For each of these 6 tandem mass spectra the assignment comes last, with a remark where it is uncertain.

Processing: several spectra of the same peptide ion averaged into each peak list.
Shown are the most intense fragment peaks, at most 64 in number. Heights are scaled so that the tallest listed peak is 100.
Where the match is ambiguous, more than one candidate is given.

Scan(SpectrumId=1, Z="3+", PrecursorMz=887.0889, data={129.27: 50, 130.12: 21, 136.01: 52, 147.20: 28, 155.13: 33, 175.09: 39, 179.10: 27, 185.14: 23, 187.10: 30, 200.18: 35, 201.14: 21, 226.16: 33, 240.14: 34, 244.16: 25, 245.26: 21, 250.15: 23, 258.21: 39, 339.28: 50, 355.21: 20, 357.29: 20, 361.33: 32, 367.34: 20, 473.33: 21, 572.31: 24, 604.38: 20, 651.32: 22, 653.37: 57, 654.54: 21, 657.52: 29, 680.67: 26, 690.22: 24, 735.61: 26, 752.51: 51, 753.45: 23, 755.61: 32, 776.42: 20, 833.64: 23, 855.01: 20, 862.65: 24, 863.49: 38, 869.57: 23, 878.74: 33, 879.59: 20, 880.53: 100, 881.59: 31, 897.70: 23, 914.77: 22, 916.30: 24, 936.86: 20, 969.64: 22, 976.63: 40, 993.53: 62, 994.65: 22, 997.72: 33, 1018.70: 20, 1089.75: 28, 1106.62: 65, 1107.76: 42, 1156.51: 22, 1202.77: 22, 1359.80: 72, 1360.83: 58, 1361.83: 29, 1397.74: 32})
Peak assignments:
mz,ion
175.09,y1+ +R
361.33,y3+ +GE
653.37,y5+ +YE
752.51,y6+ +V
880.53,y7+ +Q
993.53,y8+ +I
1106.62,y9+ +L
1359.80,y12+ +PGV
680.67,y12++
258.21,b2+ +EQ
357.29,b3+ +V
1397.74,b12+
473.33,y4-NH3+
863.49,y7-NH3+
735.61,y13-H2O++
240.14,b2-H2O+
339.28,b3-H2O+
136.01,Imm-Y
654.54,y5+ iso1
753.45,y6+ iso1
881.59,y7+ iso1
994.65,y8+ iso1
1107.76,y9+ iso1
1360.83,y12+ iso1
Putative peptide: EQVFSTYSDN(+0.98)QPGVLIQVYEGER
Certainty: 55%
Alternative assignments: EQVFSTYSDNQ(+0.98)PGVLIQVYEGER (45%)
Protein match: Heat shock 70 kDa protein (HSP70, P11143) | Taxon: Zea mays

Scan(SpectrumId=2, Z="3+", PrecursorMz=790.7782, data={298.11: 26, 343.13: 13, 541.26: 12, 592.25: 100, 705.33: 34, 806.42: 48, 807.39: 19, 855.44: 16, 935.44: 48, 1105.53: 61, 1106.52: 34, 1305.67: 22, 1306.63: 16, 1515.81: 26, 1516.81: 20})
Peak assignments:
mz,ion
592.25,y6+
705.33,y7+ +L
806.42,y8+ +T
935.44,y9+ +E
1105.53,y11+ +GL
1305.67,y13+ +SL
1515.81,y15+ +PL
855.44,b8+
807.39,y8+ iso1
1106.52,y11+ iso1
1306.63,y13+ iso1
1516.81,y15+ iso1
Putative peptide: DVVLLDVTPLSLGLETLGGVMTK
Certainty: 90%
Molecular formula: C106H184N24O34S | Calculated mass: 2369.3128 Da | Explained intensity: 90% | Backbone bonds with an ion: 7 of 22 | Order not fixed by the main ion series: D1-T8, P9-L10, S11-L12, G13-L14, G18-K23

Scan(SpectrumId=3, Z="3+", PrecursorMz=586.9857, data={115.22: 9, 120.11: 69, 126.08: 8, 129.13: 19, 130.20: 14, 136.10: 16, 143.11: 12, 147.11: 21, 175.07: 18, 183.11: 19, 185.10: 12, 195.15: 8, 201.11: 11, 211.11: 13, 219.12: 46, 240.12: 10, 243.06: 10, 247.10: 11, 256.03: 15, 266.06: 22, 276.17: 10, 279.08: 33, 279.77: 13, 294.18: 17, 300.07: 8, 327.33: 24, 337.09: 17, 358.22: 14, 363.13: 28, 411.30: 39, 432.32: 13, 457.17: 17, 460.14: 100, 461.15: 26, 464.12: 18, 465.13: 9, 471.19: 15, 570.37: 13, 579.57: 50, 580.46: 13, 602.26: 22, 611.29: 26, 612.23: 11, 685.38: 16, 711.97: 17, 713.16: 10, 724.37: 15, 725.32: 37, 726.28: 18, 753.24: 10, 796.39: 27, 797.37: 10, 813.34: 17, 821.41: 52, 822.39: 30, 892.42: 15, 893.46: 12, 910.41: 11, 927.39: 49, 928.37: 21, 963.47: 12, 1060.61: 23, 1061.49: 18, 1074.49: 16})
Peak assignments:
mz,ion
147.11,y1+ +K
276.17,y2+ +E
464.12,y4+ +ST
611.29,y5+ +F
724.37,y6+ +L
821.41,y7+ +P
411.30,y7++
892.42,y8+ +A
963.47,y9+ +A
1060.61,y10+ +P
579.57,y11++ +P
711.97,y14++ +PPA
143.11,b2+ +AA
240.12,b3+ +P
337.09,b4+ +P
602.26,b7+ +PPA
796.39,b9+ +PP
120.11,Imm-F
612.23,y5+ iso1
797.37,b9+ iso1
822.39,y7+ iso1
1061.49,y10+ iso1
Putative peptide: AAPPPPAPPAAPLFSTEK
Certainty: 99%
Molecular formula: C83H127N19O23 | Calculated mass: 1757.9352 Da | Explained intensity: 39% | Backbone bonds with an ion: 13 of 17 | Order not fixed by the main ion series: P5-A7, S15-T16

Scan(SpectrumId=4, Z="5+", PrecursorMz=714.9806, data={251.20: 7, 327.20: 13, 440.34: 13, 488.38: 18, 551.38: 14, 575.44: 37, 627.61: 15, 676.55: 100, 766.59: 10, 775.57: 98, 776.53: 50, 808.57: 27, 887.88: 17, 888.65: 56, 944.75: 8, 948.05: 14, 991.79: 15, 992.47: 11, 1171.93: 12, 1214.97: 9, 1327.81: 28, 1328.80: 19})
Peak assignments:
mz,ion
488.38,y5+
575.44,y6+ +S
676.55,y7+ +T
775.57,y8+ +V
888.65,y9+ +L
1327.81,y13+
1214.97,y23++
948.05,y26+++ +YLH
991.79,y27+++ +M
944.75,b17++
887.88,y25-H2O+++ or y25-NH3+++
776.53,y8+ iso1
1328.80,y13+ iso1
Putative peptide: DIISGLMYLHSHNVIHGDIKPDNLLVTSAGNVK
Certainty: 90%
Molecular formula: C158H256N44O48S | Calculated mass: 3569.8664 Da | Explained intensity: 79% | Backbone bonds with an ion: 10 of 32 | Order not fixed by the main ion series: D1-L6, Y8-H10, S11-G17, D18-K20, P21-L24, A29-K33

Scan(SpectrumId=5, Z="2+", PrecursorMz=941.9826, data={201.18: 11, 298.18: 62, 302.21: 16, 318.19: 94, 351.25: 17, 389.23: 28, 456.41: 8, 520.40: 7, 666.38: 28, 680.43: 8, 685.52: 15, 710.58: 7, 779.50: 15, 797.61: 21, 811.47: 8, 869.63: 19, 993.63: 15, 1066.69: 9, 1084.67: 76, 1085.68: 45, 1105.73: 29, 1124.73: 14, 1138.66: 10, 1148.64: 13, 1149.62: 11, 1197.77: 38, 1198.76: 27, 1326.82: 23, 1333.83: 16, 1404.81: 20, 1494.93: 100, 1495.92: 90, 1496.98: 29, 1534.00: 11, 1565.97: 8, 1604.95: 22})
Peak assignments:
mz,ion
797.61,y7+
1084.67,y10+ +TDA
1197.77,y11+ +I
1326.82,y12+ +E
1494.93,y14+ +PA
1565.97,y15+ +A
318.19,b3+ +DAM
389.23,b4+ +A
666.38,y6-H2O+
779.50,y7-H2O+
1066.69,y10-H2O+
1085.68,y10+ iso1
1198.76,y11+ iso1
1495.92,y14+ iso1
Putative peptide: DAMAPAEITDALSLHSIK
Certainty: 90%
Molecular formula: C81H135N21O28S | Calculated mass: 1881.9506 Da | Explained intensity: 62% | Backbone bonds with an ion: 6 of 17 | Order not fixed by the main ion series: D1-M3, P5-A6, T9-A11, L12-K18

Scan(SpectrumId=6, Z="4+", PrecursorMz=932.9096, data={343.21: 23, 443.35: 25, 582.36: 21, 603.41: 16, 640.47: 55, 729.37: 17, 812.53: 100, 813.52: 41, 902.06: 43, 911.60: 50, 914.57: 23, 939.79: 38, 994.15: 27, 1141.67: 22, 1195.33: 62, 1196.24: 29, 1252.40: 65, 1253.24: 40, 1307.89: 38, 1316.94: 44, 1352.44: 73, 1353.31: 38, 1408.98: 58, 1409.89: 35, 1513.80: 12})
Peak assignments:
mz,ion
640.47,y6+
812.53,y8+ +GD
911.60,y9+ +V
1513.80,y14+
994.15,y18++
1195.33,y22++
1252.40,y23++ +N
1316.94,y24++ +E
1352.44,y25++ +A
902.06,y25+++
1408.98,y26++ +L
939.79,y26+++
443.35,b4+
813.52,y8+ iso1
Putative peptide: ALEEQDNILAENGDDDDDDKEEDTQVGDHLSGVK
Certainty: 90%
Molecular formula: C150H234N42O69 | Calculated mass: 3727.6093 Da | Explained intensity: 70% | Backbone bonds with an ion: 11 of 33 | Order not fixed by the main ion series: A1-E4, Q5-I8, G13-D16, D17-K20, E21-Q25, G27-D28, H29-K34

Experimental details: The sample material stems from Zea mays. MS/MS fragmentation: HCD. MS2 resolution: low (0.5 m/z tolerance).